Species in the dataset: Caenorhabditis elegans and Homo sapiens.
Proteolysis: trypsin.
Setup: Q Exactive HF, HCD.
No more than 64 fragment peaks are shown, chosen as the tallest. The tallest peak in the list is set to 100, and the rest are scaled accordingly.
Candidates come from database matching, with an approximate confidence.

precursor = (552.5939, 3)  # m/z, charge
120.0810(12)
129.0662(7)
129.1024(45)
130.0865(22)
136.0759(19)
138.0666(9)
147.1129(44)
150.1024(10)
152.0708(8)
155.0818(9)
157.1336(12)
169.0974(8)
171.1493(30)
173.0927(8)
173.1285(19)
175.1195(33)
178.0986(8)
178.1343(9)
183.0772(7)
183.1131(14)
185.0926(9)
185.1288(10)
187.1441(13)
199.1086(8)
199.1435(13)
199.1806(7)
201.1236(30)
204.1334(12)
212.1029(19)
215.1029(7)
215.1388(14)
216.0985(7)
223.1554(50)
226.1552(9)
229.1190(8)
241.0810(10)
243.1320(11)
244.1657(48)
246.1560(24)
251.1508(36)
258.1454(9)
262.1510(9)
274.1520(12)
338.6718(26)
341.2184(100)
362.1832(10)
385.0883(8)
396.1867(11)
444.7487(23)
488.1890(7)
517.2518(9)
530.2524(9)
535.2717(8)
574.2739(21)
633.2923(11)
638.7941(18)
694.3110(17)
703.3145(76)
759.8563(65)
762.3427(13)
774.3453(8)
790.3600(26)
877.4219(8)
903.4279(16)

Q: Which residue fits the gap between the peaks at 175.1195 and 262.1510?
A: That is a gap of 87.0315, so it matches serine (S) (residue mass 87.0320).

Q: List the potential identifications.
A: HLEENLEDEERSR
Estimated probability: 0.99

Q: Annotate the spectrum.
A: 175.1195 y_1; 223.1554 a_2; 251.1508 b_2; 262.1510 y_2; 274.1520 y_4 2+; 338.6718 y_5 2+; 362.1832 b_3-H2O; 396.1867 y_6 2+; 517.2518 y_8 2+; 574.2739 y_9 2+; 638.7941 y_10 2+; 694.3110 y_11-H2O 2+; 703.3145 y_11 2+; 759.8563 y_12 2+; 774.3453 y_6-NH3

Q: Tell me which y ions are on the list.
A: y1, y2, y4, y5, y6, y8, y9, y10, y11 and y12.

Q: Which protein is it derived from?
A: Non-muscle myosin heavy chain II (nmy-2, Q22869, Caenorhabditis elegans), residues 964 to 976.

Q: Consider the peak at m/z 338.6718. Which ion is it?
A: The identity of the m/z 338.6718 peak is y_5 2+: the last 5 residues (EERSR), charge 2+.